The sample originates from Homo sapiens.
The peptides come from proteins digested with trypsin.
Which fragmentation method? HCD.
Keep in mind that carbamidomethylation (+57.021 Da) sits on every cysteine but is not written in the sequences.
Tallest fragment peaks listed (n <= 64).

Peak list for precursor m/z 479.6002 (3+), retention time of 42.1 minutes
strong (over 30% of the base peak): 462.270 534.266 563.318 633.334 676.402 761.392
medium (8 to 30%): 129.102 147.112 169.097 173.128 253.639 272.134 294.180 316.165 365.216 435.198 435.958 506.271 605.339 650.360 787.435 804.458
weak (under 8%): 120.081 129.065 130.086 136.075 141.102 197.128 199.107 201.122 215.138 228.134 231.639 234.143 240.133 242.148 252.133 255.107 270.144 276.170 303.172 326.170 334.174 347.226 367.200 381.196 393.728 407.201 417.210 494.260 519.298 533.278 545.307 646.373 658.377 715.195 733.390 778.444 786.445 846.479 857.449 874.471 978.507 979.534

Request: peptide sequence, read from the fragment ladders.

Precursor m/z 479.6002, charge 3+, neutral mass 1435.779 Da.

y-ion series, C-terminus onward, starting at 19.018 (water plus a proton):
y1 147.112: +128.094 = K
y2 294.180: +147.068 = F
y3 365.216: +71.036 = A
y4 462.270: +97.054 = P
y5 563.318: +101.048 = T
y6 676.402: +113.084 = L/I
y7 804.458: +128.056 = Q
Step from the final y ion to the whole peptide (MH+): 632.33 = a stretch that the mass alone does not identify

b series, read from the N-terminus, starting from a proton (1.007):
b2 272.134: +271.127 = a gap that may be D + R (this step gives no order)
b3 435.198: +163.064 = Y
b4 534.266: +99.068 = V
b5 633.334: +99.068 = V
b6 761.392: +128.058 = Q
b7 874.471: +113.079 = L/I

What the steps support is [271.127 Da]YVVQLTPAFK; they leave the rest open. L = Leu or Ile.

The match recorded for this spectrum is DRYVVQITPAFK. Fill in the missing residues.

271.127 Da is DR, whose residues add up to 271.128.
Total: 1435.782 Da calculated, 1435.779 Da from the precursor.

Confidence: almost certain
Explained peaks: y1 147.112, y2 294.180, y3 365.216, y4 462.270, y4++ 231.639, y5 563.318, y6 676.402, y7 804.458, b2 272.134, b3 435.198, b4 534.266, b5 633.334, b6 761.392, b6++ 381.196, b7 874.471, y1-H2O 129.102, y1-NH3 130.086, y2-H2O 276.170, y5-H2O 545.307, y7-H2O 786.445, y7-NH3 787.435, y7-H2O++ 393.728, b2-NH3 255.107, b7-NH3 857.449, a3 407.201, a4 506.271, a5 605.339, a7 846.479, PA-CO internal 141.102, PA internal 169.097, IT-H2O internal 197.128, TP internal 199.107, IT internal 215.138, VQ internal 228.134, QI internal 242.148, TPA-H2O internal 252.133, TPA internal 270.144, PAF internal 316.165, TPAF internal 417.210, immonium F 120.081, immonium Y 136.075